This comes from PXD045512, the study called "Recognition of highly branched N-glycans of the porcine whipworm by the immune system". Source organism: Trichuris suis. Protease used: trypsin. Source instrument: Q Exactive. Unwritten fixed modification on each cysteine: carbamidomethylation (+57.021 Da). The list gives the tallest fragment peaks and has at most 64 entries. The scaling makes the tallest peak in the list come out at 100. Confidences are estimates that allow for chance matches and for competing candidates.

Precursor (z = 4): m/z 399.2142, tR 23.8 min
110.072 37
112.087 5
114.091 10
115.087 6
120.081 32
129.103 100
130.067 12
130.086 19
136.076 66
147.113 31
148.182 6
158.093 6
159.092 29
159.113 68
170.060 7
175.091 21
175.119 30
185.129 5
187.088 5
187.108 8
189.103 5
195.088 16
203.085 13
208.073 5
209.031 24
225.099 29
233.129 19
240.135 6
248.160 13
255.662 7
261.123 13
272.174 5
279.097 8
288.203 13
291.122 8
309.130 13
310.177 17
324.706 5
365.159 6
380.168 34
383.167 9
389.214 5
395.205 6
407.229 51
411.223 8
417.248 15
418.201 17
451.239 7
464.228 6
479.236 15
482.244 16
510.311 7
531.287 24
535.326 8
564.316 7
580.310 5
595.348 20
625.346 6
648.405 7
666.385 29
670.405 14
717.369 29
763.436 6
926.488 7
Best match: SVSHGTVYDLKPYK (very strong)
PTMs: none | Calculated monoisotopic mass: 1592.8199 Da | Precursor mass error: +4.9 ppm | Cleavages seen: 8 of 13 | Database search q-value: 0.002 | Observed mass: 1592.828 Da | Residues whose order the peaks leave open: S1-V2, S3-V7
Explained peaks:
110.072 37 imm(H)
112.087 5 ?
114.091 10 ?
115.087 6 ?
120.081 32 ?
129.103 100 y(1)-18
130.067 12 ?
130.086 19 y(1)-17
136.076 66 imm(Y)
147.113 31 y(1)
148.182 6 ?
158.093 6 ?
159.092 29 ?
159.113 68 a(2)
170.060 7 ?
175.091 21 ?
175.119 30 ?
185.129 5 ?
187.088 5 ?
187.108 8 b(2)
189.103 5 ?
195.088 16 ?
203.085 13 ?
208.073 5 ?
209.031 24 ?
225.099 29 ?
233.129 19 ?
240.135 6 ?
248.160 13 ?
255.662 7 ?
261.123 13 ?
272.174 5 ?
279.097 8 ?
288.203 13 ?
291.122 8 ?
309.130 13 ?
310.177 17 y(2)
324.706 5 y(5)^2+
365.159 6 ?
380.168 34 ?
383.167 9 int(SHGT)
389.214 5 ?
395.205 6 int(HGTV)
407.229 51 y(3)
411.223 8 ?
417.248 15 ?
418.201 17 ?
451.239 7 ?
464.228 6 ?
479.236 15 ?
482.244 16 ?
510.311 7 ?
531.287 24 ?
535.326 8 y(4)
564.316 7 ?
580.310 5 ?
595.348 20 ?
625.346 6 ?
648.405 7 y(5)
666.385 29 ?
670.405 14 ?
717.369 29 ?
763.436 6 y(6)
926.488 7 y(7)